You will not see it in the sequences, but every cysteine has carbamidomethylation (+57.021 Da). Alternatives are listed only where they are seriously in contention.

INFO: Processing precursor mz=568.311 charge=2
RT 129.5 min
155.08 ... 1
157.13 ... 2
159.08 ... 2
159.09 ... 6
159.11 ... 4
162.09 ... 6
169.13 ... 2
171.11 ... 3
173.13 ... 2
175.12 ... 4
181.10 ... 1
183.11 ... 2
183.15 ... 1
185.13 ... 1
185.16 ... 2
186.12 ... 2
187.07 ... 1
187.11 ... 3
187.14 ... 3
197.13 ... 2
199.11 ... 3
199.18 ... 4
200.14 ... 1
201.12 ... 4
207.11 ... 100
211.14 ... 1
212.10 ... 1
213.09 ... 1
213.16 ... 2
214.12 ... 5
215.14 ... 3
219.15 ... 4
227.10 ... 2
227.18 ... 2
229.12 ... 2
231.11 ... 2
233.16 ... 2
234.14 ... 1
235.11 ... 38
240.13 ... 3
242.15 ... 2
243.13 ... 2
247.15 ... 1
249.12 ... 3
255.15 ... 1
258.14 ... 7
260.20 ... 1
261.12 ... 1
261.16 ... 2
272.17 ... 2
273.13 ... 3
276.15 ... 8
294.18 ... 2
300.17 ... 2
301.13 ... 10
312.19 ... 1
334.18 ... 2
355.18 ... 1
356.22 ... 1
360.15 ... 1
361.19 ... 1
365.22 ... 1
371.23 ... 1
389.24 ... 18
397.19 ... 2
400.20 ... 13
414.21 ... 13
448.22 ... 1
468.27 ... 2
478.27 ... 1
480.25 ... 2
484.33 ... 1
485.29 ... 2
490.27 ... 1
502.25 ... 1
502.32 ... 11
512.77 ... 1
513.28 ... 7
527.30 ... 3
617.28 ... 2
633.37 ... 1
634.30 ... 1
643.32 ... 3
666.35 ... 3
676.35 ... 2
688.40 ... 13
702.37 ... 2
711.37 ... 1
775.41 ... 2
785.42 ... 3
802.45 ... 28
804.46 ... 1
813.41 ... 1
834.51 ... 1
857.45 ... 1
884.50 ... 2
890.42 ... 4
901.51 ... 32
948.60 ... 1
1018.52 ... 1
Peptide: SFVNWIIEK 0.99
Formula: C55H82N12O14
Calculated monoisotopic mass: 1134.6073 Da
Cleavages seen: 6 of 8
Neutral mass: 1134.607 Da
Labelled peaks:
mz,ion
276.15,y2 +EK
389.24,y3 +I
502.32,y4 +I
688.40,y5 +W
802.45,y6 +N
901.51,y7 +V
235.11,b2 +SF
334.18,b3 +V
448.22,b4 +N
634.30,b5 +W
258.14,y2-18
371.23,y3-18
785.42,y6-17
617.28,b5-17
207.11,a2
186.12,int VN-28
199.18,int II-28
214.12,int VN
215.14,int IE-28
219.15,int FV-28
227.18,int II
243.13,int IE
247.15,int FV
272.17,int WI-28
273.13,int NW-28
300.17,int WI
301.13,int NW
356.22,int IIE
361.19,int FVN
400.20,int VNW
414.21,int NWI
513.28,int VNWI
527.30,int NWII
159.09,imm. W

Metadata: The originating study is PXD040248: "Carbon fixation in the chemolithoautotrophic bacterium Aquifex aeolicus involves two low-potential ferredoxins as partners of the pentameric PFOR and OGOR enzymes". This sample is of Aquifex aeolicus origin. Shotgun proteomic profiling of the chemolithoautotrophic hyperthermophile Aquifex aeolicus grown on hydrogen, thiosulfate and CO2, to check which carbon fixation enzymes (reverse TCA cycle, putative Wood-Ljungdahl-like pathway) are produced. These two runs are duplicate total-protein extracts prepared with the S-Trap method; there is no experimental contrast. Conditions of this sample: strain: VF5; material: cells; medium: SME mineral medium with thiosulfate under H2/CO2; time: late exponential phase; extract: total protein extract (5% SDS), S-Trap digestion. Proteolysis: trypsin. Run on Q Exactive, fragmented with HCD.